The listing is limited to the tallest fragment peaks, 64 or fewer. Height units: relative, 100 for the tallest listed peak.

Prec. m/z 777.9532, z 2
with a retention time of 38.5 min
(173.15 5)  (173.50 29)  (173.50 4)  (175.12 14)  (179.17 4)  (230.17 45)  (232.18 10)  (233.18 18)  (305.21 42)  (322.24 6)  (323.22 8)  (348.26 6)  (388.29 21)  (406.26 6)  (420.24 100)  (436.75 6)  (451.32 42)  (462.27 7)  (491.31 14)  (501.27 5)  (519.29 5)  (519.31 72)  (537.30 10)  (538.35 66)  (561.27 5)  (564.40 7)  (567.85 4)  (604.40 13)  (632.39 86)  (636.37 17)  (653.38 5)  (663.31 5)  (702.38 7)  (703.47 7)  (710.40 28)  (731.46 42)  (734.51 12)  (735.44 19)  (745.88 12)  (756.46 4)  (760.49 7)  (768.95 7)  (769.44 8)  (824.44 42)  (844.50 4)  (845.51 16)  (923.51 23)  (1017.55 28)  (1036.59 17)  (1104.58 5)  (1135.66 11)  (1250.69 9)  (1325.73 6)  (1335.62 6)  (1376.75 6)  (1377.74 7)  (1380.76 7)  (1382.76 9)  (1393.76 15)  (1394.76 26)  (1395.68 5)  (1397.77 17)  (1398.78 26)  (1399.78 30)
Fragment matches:
451.32	y1
538.35	y2
653.38	y3
710.40	y4
824.44	y5
923.51	y6
1036.59	y7
1135.66	y8
420.24	b1
519.31	b2
632.39	b3
731.46	b4
845.51	b5
1017.55	b7
1104.58	b8
491.31	a2
604.40	a3
703.47	a4
768.95	parent-H2O 2+
769.44	parent-NH3 2+
305.21	whole tag
Interpretation: (+304.21)-DVLVNGDSK(+304.21), probability 99%
PTMs: a TMTpro tag on the N-terminus and a TMTpro tag on K9
Error: +0.5 ppm
Explained intensity: 58%
Taxon: Rattus norvegicus
Neutral mass: 1553.892 Da

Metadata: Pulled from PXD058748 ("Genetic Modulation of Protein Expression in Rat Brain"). The sample derives from Rattus norvegicus. Proteins were digested with trypsin. Note that the data were acquired on Orbitrap Fusion with HCD fragmentation.